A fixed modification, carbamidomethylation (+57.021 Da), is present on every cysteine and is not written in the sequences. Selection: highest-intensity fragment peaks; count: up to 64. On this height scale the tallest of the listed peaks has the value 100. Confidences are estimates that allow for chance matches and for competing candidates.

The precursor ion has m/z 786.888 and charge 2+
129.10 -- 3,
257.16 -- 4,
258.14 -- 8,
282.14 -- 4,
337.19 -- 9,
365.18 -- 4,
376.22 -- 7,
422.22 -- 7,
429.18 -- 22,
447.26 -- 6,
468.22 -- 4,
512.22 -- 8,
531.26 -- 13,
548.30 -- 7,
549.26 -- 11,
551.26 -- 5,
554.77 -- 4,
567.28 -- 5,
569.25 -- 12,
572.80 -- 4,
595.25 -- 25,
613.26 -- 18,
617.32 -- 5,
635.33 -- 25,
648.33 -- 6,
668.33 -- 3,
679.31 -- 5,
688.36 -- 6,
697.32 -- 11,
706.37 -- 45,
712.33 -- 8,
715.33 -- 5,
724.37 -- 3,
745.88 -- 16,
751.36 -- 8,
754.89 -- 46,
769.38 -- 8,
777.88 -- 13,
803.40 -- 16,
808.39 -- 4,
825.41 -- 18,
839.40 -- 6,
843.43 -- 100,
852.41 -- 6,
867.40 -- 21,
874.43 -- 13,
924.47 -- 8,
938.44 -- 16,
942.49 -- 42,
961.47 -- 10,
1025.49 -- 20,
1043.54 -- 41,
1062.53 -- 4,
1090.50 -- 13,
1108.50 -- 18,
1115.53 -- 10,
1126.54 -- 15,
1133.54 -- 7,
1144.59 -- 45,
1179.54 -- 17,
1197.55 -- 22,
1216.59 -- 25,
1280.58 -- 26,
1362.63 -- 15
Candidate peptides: {"(pyro)-QGLM(ox)TTVHASTATQK": "high"}
Modified residues: cyclisation to pyroglutamate on the N-terminus and oxidation on M4
Formula: C65H109N19O24S
Calculated monoisotopic mass: 1571.7614 Da
Share of listed intensity explained: 71%
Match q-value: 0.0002
Measured neutral mass: 1571.761 Da
Stretches of unproven order: Q1-L3, T13-K15
Peak annotations: 376.22 -> y3, 447.26 -> y4, 548.30 -> y5, 635.33 -> y6, 706.37 -> y7, 843.43 -> y8, 422.22 -> y8++, 942.49 -> y9, 1043.54 -> y10, 1144.59 -> y11, 572.80 -> y11++, 282.14 -> b3, 429.18 -> b4, 867.40 -> b8, 938.44 -> b9, 1197.55 -> b12, 129.10 -> y1-H2O, 257.16 -> y2-H2O, 258.14 -> y2-NH3, 617.32 -> y6-H2O, 688.36 -> y7-H2O, 825.41 -> y8-H2O, 365.18 -> b4-CH4SO, 512.22 -> b5-H2O, 567.28 -> b6-CH4SO, 613.26 -> b6-H2O, 712.33 -> b7-H2O, 803.40 -> b8-CH4SO, 874.43 -> b9-CH4SO, 961.47 -> b10-CH4SO, 1062.53 -> b11-CH4SO, 1108.50 -> b11-H2O, 1179.54 -> b12-H2O, 1280.58 -> b13-H2O, 839.40 -> a8, 754.89 -> prec-CH4SO++, 777.88 -> prec-H2O++

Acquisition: The sample comes from Polytomella sp. SAG 198.80. Sample conditions: strain: SAG 198.80; material: cells; medium: HBP medium with butyrate (1 gC/L); time: exponential growth phase. The sample was digested using trypsin. The instrument was Q Exactive HF.